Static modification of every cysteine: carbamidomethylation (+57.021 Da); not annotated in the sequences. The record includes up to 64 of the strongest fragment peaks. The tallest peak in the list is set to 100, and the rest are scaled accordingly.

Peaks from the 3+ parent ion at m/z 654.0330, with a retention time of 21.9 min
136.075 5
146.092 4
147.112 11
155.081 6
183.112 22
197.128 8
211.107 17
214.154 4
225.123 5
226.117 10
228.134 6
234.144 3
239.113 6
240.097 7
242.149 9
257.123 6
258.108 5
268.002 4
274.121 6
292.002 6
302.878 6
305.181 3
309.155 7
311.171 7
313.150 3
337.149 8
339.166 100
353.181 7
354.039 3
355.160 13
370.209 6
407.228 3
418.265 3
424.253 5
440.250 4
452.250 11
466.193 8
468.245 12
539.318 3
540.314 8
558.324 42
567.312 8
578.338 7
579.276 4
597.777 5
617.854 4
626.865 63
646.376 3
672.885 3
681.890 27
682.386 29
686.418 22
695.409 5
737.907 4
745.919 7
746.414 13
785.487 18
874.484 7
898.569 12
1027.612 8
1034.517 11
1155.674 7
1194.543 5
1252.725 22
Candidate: (pyro)-QVQLQQPGAELVKPGASVK
Confidence in the match: 99%
Mods: cyclisation to pyroglutamate on the N-terminus
Formula: C87H146N24O27
Monoisotopic mass: 1959.0789 Da
Precursor error: -0.9 ppm
Matched intensity: 79%
Bonds covered: 11 of 18
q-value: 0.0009
Order taken from the database: Q1-V2, G8-A9, P14-V18
Peak annotations:
136.075 5 none
146.092 4 none
147.112 11 y1
155.081 6 internal PG
183.112 22 a2
197.128 8 none
211.107 17 b2
214.154 4 internal QL-CO
225.123 5 none
226.117 10 internal QP
228.134 6 internal VQ
234.144 3 none
239.113 6 none
240.097 7 internal GAE-H2O
242.149 9 internal QL
257.123 6 internal QQ
258.108 5 internal GAE
268.002 4 none
274.121 6 none
292.002 6 none
302.878 6 none
305.181 3 none
309.155 7 none
311.171 7 a3
313.150 3 internal PGAS
337.149 8 none
339.166 100 b3
353.181 7 none
354.039 3 none
355.160 13 internal PGAE
370.209 6 internal QLQ
407.228 3 none
418.265 3 none
424.253 5 a4
440.250 4 none
452.250 11 b4
466.193 8 none
468.245 12 internal PGAEL
539.318 3 none
540.314 8 y6-H2O
558.324 42 y6
567.312 8 internal PGAELV
578.338 7 y12++
579.276 4 none
597.777 5 none
617.854 4 y13-H2O++
626.865 63 y13++
646.376 3 none
672.885 3 none
681.890 27 y14-H2O++
682.386 29 y14-NH3++
686.418 22 y7
695.409 5 none
737.907 4 none
745.919 7 y15-H2O++
746.414 13 y15-NH3++
785.487 18 y8
874.484 7 none
898.569 12 y9
1027.612 8 y10
1034.517 11 none
1155.674 7 y12
1194.543 5 none
1252.725 22 y13

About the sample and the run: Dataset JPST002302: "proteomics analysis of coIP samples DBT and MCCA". Taxon: Mus musculus. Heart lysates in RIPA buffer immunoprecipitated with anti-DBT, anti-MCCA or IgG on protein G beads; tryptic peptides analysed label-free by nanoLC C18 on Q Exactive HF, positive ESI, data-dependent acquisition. The sample: treatment: anti-MCCA antibody pull-down. The protein sample was treated with trypsin for digestion. Fragmentation | HCD.